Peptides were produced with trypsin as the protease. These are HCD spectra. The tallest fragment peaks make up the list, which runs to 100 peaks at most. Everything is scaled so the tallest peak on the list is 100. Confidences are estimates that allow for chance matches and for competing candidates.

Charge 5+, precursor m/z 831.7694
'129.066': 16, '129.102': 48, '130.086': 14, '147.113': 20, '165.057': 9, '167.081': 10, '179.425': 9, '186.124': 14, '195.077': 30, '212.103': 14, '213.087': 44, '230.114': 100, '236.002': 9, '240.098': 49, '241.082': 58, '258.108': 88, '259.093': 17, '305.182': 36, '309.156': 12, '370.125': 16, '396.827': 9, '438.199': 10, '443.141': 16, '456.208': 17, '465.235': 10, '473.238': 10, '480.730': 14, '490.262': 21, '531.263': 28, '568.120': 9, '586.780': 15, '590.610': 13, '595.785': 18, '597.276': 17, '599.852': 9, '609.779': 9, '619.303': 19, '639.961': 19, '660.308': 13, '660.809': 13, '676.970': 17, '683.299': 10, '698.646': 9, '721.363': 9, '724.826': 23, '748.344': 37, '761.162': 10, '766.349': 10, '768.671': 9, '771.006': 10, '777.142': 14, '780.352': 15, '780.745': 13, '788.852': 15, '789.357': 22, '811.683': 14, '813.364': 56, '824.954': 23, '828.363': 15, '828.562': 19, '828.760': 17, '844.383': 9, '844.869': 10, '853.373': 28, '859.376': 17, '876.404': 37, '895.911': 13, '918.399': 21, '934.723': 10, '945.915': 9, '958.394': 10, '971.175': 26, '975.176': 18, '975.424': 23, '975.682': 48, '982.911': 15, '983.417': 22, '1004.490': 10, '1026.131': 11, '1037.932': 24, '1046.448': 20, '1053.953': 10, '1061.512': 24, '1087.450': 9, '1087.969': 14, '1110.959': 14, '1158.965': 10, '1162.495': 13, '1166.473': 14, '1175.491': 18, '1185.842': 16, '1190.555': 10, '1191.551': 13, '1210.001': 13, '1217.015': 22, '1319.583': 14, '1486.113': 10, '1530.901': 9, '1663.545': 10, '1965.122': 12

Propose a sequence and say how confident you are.
QEPTQEHKQEEGQKQEEQEEEQEEEGKQEEGQGTK (0.99)

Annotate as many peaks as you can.
y1-H2O at 129.10; y1-NH3 at 130.09; y1 at 147.11; int. GK at 186.12; a2 at 230.11; b2-H2O at 240.10; b2-NH3 at 241.08; b2 at 258.11; int. EE at 259.09; y3 at 305.18; b4-H2O at 438.20; b4 at 456.21; y5-NH3 at 473.24; b8-H2O²⁺ at 480.73; y5 at 490.26; y10²⁺ at 531.26; y11-H2O²⁺ at 586.78; y11²⁺ at 595.79; b10-NH3²⁺ at 609.78; y6 at 619.30; y12²⁺ at 660.31; y12²⁺ iso1 at 660.81; int. PTQEHK at 721.36; y13²⁺ at 724.83; y7 at 748.34; b13-H2O²⁺ at 766.35; y14-NH3²⁺ at 780.35; y14²⁺ at 788.85; y14²⁺ iso1 at 789.36; precursor-NH3⁵⁺ at 828.36; precursor-NH3⁵⁺ iso1 at 828.56; precursor-NH3⁵⁺ iso2 at 828.76; y15-H2O²⁺ at 844.38; y15-NH3²⁺ at 844.87; y15²⁺ at 853.37; y8-NH3 at 859.38; y8 at 876.40; y9 at 1004.49; y18-NH3²⁺ at 1037.93; y18²⁺ at 1046.45; y10 at 1061.51; b18-NH3²⁺ at 1087.97; y19²⁺ at 1110.96; y20-H2O²⁺ at 1166.47; y20²⁺ at 1175.49; y11 at 1190.56; y11 iso1 at 1191.55; b20-NH3²⁺ at 1217.02; y12 at 1319.58

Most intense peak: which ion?
m/z 230.114 corresponds to a2, i.e. the first 2 residues (QE), charge 1+, minus CO.